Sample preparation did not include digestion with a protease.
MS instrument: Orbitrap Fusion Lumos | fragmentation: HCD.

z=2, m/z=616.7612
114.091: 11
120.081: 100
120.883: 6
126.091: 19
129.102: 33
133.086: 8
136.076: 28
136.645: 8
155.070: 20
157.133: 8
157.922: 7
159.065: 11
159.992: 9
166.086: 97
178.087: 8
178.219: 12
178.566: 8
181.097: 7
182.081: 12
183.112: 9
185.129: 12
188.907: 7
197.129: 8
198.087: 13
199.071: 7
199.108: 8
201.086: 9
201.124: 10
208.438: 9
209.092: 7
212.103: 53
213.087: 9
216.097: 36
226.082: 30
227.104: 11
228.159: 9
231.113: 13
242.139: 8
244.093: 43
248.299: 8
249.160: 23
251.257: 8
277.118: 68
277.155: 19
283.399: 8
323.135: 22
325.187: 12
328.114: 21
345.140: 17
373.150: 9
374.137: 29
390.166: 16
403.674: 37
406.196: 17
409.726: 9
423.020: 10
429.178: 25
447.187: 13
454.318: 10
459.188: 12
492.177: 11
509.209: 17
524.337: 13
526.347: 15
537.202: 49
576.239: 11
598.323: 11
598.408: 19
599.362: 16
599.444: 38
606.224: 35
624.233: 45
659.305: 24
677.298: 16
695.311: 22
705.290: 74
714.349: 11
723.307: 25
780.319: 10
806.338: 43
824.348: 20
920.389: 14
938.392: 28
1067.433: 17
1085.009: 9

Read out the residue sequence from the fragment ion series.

Given a precursor m/z of 616.7612 and a charge of 2+, the neutral mass equals 1231.508 Da.

Reading from the N-terminal end, the b series starts at a proton (1.007):
b? 374.137: +373.130 = residues left unassigned
b? 537.202: +163.065 = Y
b? 624.233: +87.031 = S
b? 723.307: +99.074 = V
b? 824.348: +101.041 = T
b? 938.392: +114.044 = N
b? 1067.433: +129.041 = E
Subtracting water and the last b ion from MH+: 147.07 = F

Sequence with mass gaps: [gap 373.130]YSVTNEF.

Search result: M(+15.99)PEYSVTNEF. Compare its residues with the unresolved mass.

The gap of 373.130 is M(+15.99)PE, calculated 373.131.
Calculated mass 1231.507 Da; observed 1231.508 Da.

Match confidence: 95%
Assigned peaks:
- F immonium, 120.081
- y1, 166.086
- b6-H2O, 705.290
- y2-H2O, 277.118
- b4, 537.202
- b5, 624.233
- b7-H2O, 806.338
- b5-H2O, 606.224
- b3, 374.137
- Y immonium, 136.076
- b8, 938.392
- b6, 723.307
- b6-CH4SO, 659.305
- a6, 695.311
- b7, 824.348
- a4, 509.209
- int TNE, 345.140
- b9, 1067.433
- int PEY, 390.166
- b8-H2O, 920.389
- b2-CH4SO, 181.097